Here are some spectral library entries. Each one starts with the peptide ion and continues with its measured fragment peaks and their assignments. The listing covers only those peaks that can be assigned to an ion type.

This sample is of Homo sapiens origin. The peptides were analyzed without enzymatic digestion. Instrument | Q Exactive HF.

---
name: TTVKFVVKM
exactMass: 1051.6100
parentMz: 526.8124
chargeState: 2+
peak_mz: [74.061,84.081,104.053,120.081,150.058,175.108,185.092,203.103,278.154,284.160,377.223,430.266,474.306,577.333,676.402,751.450,775.468]
i: [19,100,16,7,28,32,16,30,43,11,8,8,30,35,33,20,30]
ion: ["a1","K-NH3 immonium","M immonium","F immonium","y1","a2","b2-H2O","b2","y2","b3-H2O","y3","b4","int(VKFV)","b5","b6","y6","b7"]
Confidence: very strong

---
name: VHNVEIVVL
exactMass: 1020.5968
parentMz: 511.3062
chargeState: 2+
peak_mz: [72.082,86.097,110.072,132.103,231.171,237.136,252.110,351.178,450.247,579.292,692.375,791.441]
i: [100,33,3,14,16,4,4,8,10,21,42,16]
ion: ["V immonium","L/I immonium","H immonium","y1","y2","b2","int(HN)","b3","b4","b5","b6","b7"]
Confidence: very strong

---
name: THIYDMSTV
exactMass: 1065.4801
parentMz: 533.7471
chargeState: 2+
peak_mz: [74.061,86.097,104.053,110.072,118.087,136.076,219.134,239.115,352.199,515.262,523.226,630.290]
i: [94,91,37,68,57,50,34,100,47,55,24,49]
ion: ["a1","L/I immonium","M immonium","H immonium","y1","Y immonium","y2","b2","b3","b4","int(IYDM)","b5"]
Confidence: very strong

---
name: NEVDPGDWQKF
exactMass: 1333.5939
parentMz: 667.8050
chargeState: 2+
peak_mz: [101.072,102.056,120.081,159.092,166.087,201.124,211.108,216.098,226.083,229.119,244.093,270.109,294.183,315.145,326.135,343.162,458.188,584.248,608.319,712.342,723.348,877.422,974.442,992.452,1091.515]
i: [2,5,14,7,5,6,2,23,12,2,39,3,6,4,5,17,4,6,6,15,3,100,3,22,20]
ion: ["Q immonium","E immonium","F immonium","W immonium","y1","int(EV-CO)","int(EV-H2O)","a2","b2-H2O","int(EV)","b2","int(DPG)","y2","int(WQ)","b3-NH3","b3","b4","int(PGDWQ)","y4","int(PGDWQK)","y5","y7","y8-H2O","y8","y9"]
Confidence: very strong

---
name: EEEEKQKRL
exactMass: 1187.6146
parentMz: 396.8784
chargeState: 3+
peak_mz: [84.045,84.082,86.097,102.056,231.098,241.082,259.093,288.204,416.298,544.358,672.453,783.485,801.495,912.527,930.537,1041.577,1057.530,1059.583]
i: [37,20,8,22,6,20,5,6,10,13,24,25,30,100,40,54,68,19]
ion: ["E-H2O immonium","K-NH3 immonium","L/I immonium","a1","a2","b2-H2O","b2","y2","y3","y4","y5","y6-H2O","y6","y7-H2O","y7","y8-H2O","b8","y8"]
Confidence: very strong